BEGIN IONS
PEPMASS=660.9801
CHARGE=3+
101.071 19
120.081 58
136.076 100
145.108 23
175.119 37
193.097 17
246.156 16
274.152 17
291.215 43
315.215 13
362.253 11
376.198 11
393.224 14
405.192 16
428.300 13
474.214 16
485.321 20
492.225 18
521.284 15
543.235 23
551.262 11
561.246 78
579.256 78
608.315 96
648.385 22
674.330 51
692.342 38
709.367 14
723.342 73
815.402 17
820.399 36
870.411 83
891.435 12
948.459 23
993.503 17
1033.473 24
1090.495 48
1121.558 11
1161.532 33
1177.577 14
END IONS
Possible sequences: {"[iTRAQ4plex]-EMSSLQAGYFDSQFAR": "99%"}
Modified residues: an iTRAQ 4-plex tag on the N-terminus
Calculated monoisotopic mass: 1979.9169 Da
Precursor mass error: +0.8 ppm
Protein's organism: Mus musculus
Measured neutral mass: 1979.918 Da
Residues the ladder does not order: none
What each peak is: 101.071 is Q immonium, 120.081 is F immonium, 136.076 is Y immonium, 145.108 is whole tag, 175.119 is y1, 246.156 is y2, 274.152 is b1, 376.198 is y3-NH3, 393.224 is y3, 405.192 is b2, 474.214 is b3-H2O, 492.225 is b3, 521.284 is y4, 551.262 is a4, 561.246 is b4-H2O, 579.256 is b4, 608.315 is y5, 674.330 is b5-H2O, 692.342 is b5, 723.342 is y6, 820.399 is b6, 870.411 is y7, 891.435 is b7, 948.459 is b8, 1033.473 is y8, 1090.495 is y9, 1161.532 is y10

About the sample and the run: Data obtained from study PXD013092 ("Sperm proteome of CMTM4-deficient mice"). The sample originates from Mus musculus. Sample details: material: sperm; itraq mix: Cmtm4 knockout and wild type. Enzyme: trypsin. Data acquired on Q Exactive.